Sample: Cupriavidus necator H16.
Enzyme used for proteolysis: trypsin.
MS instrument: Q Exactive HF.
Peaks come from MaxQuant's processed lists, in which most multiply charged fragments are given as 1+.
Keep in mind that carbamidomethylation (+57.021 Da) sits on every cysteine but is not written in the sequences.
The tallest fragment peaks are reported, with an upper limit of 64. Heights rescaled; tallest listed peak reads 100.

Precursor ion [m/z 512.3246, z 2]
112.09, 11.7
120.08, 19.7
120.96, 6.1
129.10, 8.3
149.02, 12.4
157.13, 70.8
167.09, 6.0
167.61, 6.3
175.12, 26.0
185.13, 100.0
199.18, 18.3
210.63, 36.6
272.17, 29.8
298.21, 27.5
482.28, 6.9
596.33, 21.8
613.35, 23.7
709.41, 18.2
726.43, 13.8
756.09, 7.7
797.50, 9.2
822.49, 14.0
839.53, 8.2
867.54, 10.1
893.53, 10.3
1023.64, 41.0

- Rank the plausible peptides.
  LALLNARPR
Est. probability: 99%

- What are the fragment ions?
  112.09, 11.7 imm. R-17
120.08, 19.7 ?
120.96, 6.1 ?
129.10, 8.3 ?
149.02, 12.4 ?
157.13, 70.8 a2
167.09, 6.0 ?
167.61, 6.3 ?
175.12, 26.0 y1
185.13, 100.0 b2
199.18, 18.3 ?
210.63, 36.6 ?
272.17, 29.8 y2
298.21, 27.5 b3
482.28, 6.9 y4-17
596.33, 21.8 y5-17
613.35, 23.7 y5
709.41, 18.2 y6-17
726.43, 13.8 y6
756.09, 7.7 ?
797.50, 9.2 ?
822.49, 14.0 y7-17
839.53, 8.2 y7
867.54, 10.1 ?
893.53, 10.3 y8-17
1023.64, 41.0 precursor

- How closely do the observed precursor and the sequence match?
  We calculate m/z 512.3247, so the error is -0.2 ppm.

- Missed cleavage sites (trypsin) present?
  There are none.